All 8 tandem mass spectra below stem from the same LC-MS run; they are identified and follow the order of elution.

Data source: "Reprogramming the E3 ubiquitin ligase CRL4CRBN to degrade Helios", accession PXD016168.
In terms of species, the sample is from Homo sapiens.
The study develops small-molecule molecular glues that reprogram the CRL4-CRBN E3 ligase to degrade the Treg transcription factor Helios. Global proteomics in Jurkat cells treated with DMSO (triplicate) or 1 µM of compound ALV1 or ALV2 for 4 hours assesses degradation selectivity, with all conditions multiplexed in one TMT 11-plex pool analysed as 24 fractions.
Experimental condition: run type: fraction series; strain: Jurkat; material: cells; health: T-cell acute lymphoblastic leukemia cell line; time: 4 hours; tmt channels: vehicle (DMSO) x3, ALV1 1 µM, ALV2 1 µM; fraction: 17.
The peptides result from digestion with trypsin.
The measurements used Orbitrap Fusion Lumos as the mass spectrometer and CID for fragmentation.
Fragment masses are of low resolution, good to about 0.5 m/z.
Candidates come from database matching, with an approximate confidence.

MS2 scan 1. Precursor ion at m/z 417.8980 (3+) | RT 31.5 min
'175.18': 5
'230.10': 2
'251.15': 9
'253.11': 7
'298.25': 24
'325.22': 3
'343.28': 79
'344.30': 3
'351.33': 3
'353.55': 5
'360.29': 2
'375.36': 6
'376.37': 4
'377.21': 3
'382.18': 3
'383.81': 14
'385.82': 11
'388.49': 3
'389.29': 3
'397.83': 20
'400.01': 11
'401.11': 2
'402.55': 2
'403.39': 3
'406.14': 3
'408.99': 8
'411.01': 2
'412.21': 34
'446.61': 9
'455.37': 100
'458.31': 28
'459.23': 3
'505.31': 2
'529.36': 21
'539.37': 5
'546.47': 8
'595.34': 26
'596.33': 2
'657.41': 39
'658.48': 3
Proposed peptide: (+229.16)-WLQHDPAR
ID confidence: secure, 99%
Alternative assignments: nothing close
Fragment ions: y1 (175.18) | y5++ (298.25) | y3-H2O (325.22) | y3 (343.28) | b4++ (397.83) | prec-H2O+++ (412.21) | b5-H2O++ or b5-NH3++ (446.61) | b5++ (455.37) | y4 (458.31) | y4 iso1 (459.23) | b2 (529.36) | b7++ (539.37) | y5 (595.34) | y5 iso1 (596.33) | b3 (657.41) | b3 iso1 (658.48)

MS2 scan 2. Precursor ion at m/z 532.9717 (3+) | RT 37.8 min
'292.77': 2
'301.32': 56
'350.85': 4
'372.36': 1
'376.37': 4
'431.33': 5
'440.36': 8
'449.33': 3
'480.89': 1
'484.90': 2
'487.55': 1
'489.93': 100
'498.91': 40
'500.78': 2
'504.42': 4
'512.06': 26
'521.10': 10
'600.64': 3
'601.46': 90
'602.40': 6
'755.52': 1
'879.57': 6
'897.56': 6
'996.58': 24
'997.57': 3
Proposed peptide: (+229.16)-TTNYSTVPQK(+229.16)
ID confidence: probable, 90%
Alternative assignments: nothing close
Fragment ions: y3++ (301.32) | y4++ (350.85) | y1 (376.37) | b6-H2O++ (440.36) | b6++ (449.33) | b7-H2O++ (489.93) | b7++ (498.91) | y2 (504.42) | y3 (601.46) | b6-H2O (879.57) | b6 (897.56) | b7 (996.58) | b7 iso1 (997.57)

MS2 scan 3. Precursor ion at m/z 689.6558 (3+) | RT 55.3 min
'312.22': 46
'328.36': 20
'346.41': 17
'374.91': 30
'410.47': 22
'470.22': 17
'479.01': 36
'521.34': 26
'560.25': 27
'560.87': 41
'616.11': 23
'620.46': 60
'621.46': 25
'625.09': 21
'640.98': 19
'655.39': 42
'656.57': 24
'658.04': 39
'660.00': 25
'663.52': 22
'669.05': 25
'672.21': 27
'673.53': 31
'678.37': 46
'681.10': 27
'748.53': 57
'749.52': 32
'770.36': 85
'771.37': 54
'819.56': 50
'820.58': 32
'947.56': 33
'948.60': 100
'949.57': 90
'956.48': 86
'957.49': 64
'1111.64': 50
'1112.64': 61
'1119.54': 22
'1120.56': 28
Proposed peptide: (+229.16)-YQVAGAEYWDNNDHR
ID confidence: secure, 99%
Alternative assignments: nothing close
Fragment ions: y2 (312.22) | y5++ (328.36) | b4++ (346.41) | b5++ (374.91) | b6++ (410.47) | y7++ (479.01) | b2 (521.34) | y8++ (560.25) | b3 (620.46) | b3 iso1 (621.46) | y9++ (625.09) | y5 (655.39) | a4 (663.52) | b5 (748.53) | b5 iso1 (749.52) | y6 (770.36) | y6 iso1 (771.37) | b6 (819.56) | b6 iso1 (820.58) | b7 (948.60) | y7 (956.48) | y7 iso1 (957.49) | b8 (1111.64) | y8 (1119.54)

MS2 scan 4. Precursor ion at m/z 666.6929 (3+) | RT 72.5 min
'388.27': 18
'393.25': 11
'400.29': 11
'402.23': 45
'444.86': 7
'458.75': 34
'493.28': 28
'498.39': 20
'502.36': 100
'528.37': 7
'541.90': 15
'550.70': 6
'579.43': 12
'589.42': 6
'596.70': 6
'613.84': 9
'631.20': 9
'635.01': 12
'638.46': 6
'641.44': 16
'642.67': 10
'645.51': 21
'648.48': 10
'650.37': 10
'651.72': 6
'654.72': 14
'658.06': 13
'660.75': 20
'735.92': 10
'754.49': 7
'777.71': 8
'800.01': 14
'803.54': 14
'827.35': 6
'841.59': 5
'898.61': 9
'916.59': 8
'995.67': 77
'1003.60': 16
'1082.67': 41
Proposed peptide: (+229.16)-DYASHLSPGSIIQPQR
ID confidence: secure, 99%
Alternative assignments: nothing close
Fragment ions: y3 (400.29) | b5++ (402.23) | b6++ (458.75) | y9++ (498.39) | b7++ (502.36) | y4 (528.37) | y10++ or b8-H2O++ (541.90) | b3 or b9++ (579.43) | y11-H2O++ (589.42) | b10-H2O++ (613.84) | a4 (638.46) | y5 (641.44) | b4-H2O (648.48) | y12-H2O++ (658.06) | prec-H2O+++ (660.75) | b12++ (735.92) | y6 (754.49) | b13++ (800.01) | b5 (803.54) | y15++ (827.35) | y7 (841.59) | y8 (898.61) | b6 (916.59) | y9 (995.67) | b7 (1003.60) | y10 (1082.67)

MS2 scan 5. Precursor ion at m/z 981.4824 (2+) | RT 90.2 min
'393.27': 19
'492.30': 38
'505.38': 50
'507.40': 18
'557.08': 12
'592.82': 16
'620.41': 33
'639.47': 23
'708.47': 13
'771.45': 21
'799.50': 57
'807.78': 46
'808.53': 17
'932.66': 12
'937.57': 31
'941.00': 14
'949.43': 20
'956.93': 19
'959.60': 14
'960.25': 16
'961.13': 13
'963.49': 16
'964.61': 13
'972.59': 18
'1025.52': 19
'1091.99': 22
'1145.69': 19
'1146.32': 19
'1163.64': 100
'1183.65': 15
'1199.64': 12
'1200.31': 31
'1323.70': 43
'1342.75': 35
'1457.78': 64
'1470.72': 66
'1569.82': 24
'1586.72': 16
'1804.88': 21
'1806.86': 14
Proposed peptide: (+229.16)-YVFC(+57.02)PETTDDEK(+229.16)
ID confidence: secure, 99%
Alternative assignments: nothing close
Fragment ions: b1 (393.27) | b2 (492.30) | y2 (505.38) | y3 (620.41) | b3 (639.47) | a4 (771.45) | b4 (799.50) | y6 (937.57) | prec-H2O++ (972.59) | b6 (1025.52) | y8-H2O (1145.69) | y8 (1163.64) | a8 (1199.64) | y9 (1323.70) | b9 (1342.75) | b10 (1457.78) | y10 (1470.72) | y11 (1569.82) | b11 (1586.72)

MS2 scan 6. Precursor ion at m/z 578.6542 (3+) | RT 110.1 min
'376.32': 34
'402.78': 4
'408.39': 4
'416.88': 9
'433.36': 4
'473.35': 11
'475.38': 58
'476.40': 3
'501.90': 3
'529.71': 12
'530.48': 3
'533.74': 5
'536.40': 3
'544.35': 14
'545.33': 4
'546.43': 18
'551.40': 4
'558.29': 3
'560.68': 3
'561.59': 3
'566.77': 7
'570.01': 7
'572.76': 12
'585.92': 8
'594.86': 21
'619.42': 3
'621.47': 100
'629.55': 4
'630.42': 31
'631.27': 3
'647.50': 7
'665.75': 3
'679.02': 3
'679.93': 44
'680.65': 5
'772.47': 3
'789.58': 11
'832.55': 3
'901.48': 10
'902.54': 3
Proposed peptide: (+229.16)-ENADLEWTAVK(+229.16)
ID confidence: secure, 99%
Alternative assignments: nothing close
Fragment ions: y1 (376.32) | b2 (473.35) | y2 (475.38) | y2 iso1 (476.40) | b3 (544.35) | b3 iso1 (545.33) | y3 (546.43) | prec-H2O+++ (572.76) | b8++ (594.86) | b9-H2O++ (621.47) | y4-H2O (629.55) | b9++ (630.42) | y4 (647.50) | b10++ (679.93) | b5 (772.47) | b6 (901.48) | b6 iso1 (902.54)

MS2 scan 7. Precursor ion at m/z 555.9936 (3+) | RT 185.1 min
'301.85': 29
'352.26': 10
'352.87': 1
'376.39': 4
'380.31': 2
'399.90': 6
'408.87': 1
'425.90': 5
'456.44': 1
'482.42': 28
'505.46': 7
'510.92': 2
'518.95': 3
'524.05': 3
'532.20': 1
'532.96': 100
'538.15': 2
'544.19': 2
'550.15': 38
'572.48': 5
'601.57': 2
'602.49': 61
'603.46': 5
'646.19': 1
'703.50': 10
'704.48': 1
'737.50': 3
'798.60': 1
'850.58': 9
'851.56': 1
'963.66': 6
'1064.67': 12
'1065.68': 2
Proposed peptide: (+229.16)-FSLC(+57.02)ILTPEK(+229.16)
ID confidence: secure, 99%
Alternative assignments: nothing close
Fragment ions: y3++ (301.85) | y4++ (352.26) | y1 (376.39) | y5-H2O++ (399.90) | b5++ (425.90) | b6++ (482.42) | y2 (505.46) | b7-H2O++ (524.05) | b7++ (532.96) | prec-H2O+++ (550.15) | b8-H2O++ (572.48) | y3 (602.49) | y3 iso1 (603.46) | y4 (703.50) | y4 iso1 (704.48) | b4 (737.50) | b5 (850.58) | b5 iso1 (851.56) | b6 (963.66) | b7 (1064.67) | b7 iso1 (1065.68)

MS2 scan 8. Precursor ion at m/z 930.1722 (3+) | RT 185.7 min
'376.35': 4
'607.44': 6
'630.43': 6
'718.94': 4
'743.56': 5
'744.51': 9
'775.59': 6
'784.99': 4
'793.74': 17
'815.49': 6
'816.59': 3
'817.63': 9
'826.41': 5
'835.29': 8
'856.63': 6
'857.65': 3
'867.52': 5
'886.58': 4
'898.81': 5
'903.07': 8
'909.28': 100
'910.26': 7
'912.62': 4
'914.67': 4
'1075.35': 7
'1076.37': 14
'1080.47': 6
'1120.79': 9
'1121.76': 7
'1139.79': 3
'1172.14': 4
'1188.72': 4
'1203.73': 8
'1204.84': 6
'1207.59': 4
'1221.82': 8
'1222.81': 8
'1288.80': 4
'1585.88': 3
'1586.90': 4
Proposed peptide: (+229.16)-LATDLLSLM(+15.99)PSLTSGEVAHC(+57.02)AK(+229.16)
ID confidence: probable, 90%
Alternative assignments: nothing close
Fragment ions: y1 (376.35) | y3 (607.44) | b4 (630.43) | b5 (743.56) | y4 (744.51) | y13++ (793.74) | y5 (815.49) | y5 iso1 (816.59) | b6 (856.63) | b6 iso1 (857.65) | b9 (1203.73) | b9 iso1 (1204.84) | y10 (1288.80) | y13 (1585.88)